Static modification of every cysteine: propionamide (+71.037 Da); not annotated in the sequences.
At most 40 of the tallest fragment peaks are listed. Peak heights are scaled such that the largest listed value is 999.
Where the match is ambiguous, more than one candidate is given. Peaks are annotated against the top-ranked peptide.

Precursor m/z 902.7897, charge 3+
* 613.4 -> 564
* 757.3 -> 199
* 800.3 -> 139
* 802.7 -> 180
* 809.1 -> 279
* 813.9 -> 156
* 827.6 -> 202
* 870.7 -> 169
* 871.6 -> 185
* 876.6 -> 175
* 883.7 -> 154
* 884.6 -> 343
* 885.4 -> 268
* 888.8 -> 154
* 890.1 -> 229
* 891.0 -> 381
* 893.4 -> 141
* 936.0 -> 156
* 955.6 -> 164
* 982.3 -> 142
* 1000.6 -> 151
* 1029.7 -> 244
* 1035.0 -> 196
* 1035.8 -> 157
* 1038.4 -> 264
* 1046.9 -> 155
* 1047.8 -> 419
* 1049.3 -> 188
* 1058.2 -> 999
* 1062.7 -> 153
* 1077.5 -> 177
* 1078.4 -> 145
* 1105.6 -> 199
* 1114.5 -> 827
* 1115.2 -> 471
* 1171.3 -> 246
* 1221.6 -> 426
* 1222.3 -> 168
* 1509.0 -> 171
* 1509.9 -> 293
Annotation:
613.4  y5+
827.6  y7+
955.6  y8+
757.3  y13++
813.9  y14++
871.6  y15++
936.0  y16++
1000.6  y17++
1058.2  y18++
1114.5  y19++
1171.3  y20++
1221.6  y21++
876.6  b15++
1047.8  b18++
1105.6  y19-H2O++
Sequence: YTTIIDEEDIRESN[+0.9840]AQTIPDILR
How sure: strong, 90%
PTMs: deamidation on N14
Molecular formula: C116H188N30O44
Calculated mass: 2705.3396 Da
Error: +2.8 ppm
Share of listed intensity explained: 49%
Cleavages seen: 12 of 22
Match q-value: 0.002
Measured neutral mass: 2705.347 Da

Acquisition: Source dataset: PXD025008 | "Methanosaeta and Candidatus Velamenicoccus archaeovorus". The protein sample was treated with trypsin for digestion. Which instrument and fragmentation? LTQ Orbitrap Velos and CID. MS2 resolution: low (0.5 m/z tolerance).